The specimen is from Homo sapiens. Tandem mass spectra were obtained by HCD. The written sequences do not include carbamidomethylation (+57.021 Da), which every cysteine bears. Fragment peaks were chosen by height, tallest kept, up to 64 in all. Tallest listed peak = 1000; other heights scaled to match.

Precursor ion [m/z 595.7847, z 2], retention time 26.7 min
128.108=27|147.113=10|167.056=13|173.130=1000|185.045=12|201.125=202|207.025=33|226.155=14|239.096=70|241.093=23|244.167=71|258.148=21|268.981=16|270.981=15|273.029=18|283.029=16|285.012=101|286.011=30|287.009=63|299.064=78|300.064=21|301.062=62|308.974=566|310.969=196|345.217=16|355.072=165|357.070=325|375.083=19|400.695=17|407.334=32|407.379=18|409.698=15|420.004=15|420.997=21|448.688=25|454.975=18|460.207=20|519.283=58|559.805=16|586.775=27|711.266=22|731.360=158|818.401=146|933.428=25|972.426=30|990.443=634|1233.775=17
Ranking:
1. SIGDSPDSSTPK (confidence 99%)
Mods: none; Chemical formula: C48H79N13O22; Explained intensity: 55%; Neutral mass: 1189.555 Da; Residues whose order the peaks leave open: S1-I2, P6-D7
What each peak is: 147.11: y1; 173.13: a2; 201.13: b2; 226.16: y2-18; 244.17: y2; 258.15: b3; 345.22: y3; 400.70: y8-18^2; 409.70: y8^2; 460.21: b5; 519.28: y5; 586.78: parent-18^2; 731.36: y7; 818.40: y8; 933.43: y9; 972.43: y10-18; 990.44: y10